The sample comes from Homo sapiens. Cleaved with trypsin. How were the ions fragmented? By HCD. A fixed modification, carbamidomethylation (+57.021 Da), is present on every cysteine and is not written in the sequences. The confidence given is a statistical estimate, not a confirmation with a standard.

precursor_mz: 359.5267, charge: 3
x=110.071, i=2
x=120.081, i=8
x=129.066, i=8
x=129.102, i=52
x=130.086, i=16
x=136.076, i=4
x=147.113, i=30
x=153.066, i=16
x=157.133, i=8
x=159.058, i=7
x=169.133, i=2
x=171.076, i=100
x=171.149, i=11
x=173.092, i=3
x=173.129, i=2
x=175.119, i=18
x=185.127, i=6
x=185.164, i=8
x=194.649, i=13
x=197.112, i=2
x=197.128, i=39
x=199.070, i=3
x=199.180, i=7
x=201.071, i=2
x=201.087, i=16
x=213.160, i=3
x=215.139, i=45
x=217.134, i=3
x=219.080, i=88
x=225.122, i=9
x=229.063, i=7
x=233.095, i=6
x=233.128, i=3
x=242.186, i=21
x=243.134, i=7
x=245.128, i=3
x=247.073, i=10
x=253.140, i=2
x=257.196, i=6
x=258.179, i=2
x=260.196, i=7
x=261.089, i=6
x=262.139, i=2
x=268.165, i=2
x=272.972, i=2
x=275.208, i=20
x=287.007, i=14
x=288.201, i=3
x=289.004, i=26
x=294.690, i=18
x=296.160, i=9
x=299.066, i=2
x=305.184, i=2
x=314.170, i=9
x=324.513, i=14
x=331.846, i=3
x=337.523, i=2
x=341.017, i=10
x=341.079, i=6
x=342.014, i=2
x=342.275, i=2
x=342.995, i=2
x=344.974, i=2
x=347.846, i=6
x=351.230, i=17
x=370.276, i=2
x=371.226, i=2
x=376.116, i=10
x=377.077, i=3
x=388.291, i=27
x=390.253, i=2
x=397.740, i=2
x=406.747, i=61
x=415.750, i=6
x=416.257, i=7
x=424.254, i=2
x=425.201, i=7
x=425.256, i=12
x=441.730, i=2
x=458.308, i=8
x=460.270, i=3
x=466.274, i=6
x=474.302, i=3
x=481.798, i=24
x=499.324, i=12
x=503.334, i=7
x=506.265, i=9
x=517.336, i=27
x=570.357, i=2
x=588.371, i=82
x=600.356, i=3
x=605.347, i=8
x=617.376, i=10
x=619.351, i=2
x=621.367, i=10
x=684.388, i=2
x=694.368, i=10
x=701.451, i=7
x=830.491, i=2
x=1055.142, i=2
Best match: DMEIAELKK
Certainty: very strong, 99%
Chemical formula: C46H81N11O16S
Theoretical neutral mass: 1075.5583 Da
Error: -0.1 ppm
Intensity explained: 46%
From protein: Thyroid receptor-interacting protein 11 (TRIP11, Q15643)
Protein positions: 772-780
Taxon: Homo sapiens
Neutral mass: 1075.558 Da
Annotation: 129.102: y1-H2O, 130.086: y1-NH3, 147.113: y1, 194.649: y3(2+), 219.080: a2, 229.063: b2-H2O, 247.073: b2, 257.196: y2-H2O, 258.179: y2-NH3, 275.208: y2, 294.690: y5(2+), 296.160: internal-EIA-H2O, 314.170: internal-EIA, 351.230: y6(2+), 371.226: internal-ELK, 376.116: b3, 388.291: y3, 406.747: y7-H2O(2+), 415.750: y7(2+), 499.324: y4-H2O, 517.336: y4, 570.357: y5-H2O, 588.371: y5, 701.451: y6, 830.491: y7